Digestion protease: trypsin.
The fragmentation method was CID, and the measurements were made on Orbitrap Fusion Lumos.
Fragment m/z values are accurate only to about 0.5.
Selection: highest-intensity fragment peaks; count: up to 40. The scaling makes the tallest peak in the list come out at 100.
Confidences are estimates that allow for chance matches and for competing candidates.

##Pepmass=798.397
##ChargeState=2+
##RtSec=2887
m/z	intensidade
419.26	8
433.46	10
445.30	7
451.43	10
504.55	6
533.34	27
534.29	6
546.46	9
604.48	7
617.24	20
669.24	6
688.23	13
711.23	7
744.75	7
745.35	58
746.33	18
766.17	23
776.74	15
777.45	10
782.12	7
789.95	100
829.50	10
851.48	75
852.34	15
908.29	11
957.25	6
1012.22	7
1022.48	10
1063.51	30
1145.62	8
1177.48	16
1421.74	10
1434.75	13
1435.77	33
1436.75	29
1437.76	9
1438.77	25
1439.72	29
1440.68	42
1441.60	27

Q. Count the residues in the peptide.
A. 10 amino acid residues.

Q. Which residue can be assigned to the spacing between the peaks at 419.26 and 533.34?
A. Here the gap is 114.08, a match for asparagine (N) with its residue mass of 114.04.

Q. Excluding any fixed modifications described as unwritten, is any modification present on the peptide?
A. Yes, it has a TMTpro tag on the N-terminus.

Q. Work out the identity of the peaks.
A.
mz,ion
688.23,y(5)
851.48,y(6) +Y
1063.51,y(8) +PD
1177.48,y(9) +N
419.26,b(1) +[TMTpro]-N
533.34,b(2) +N
745.35,b(4) +PD
908.29,b(5) +Y
1022.48,b(6) +N
1421.74,b(9) +WNV
534.29,b(2) M+1
746.33,b(4) M+1
852.34,y(6) M+1

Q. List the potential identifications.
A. [TMTpro]-NNPDYNWNVR (prob. 0.99)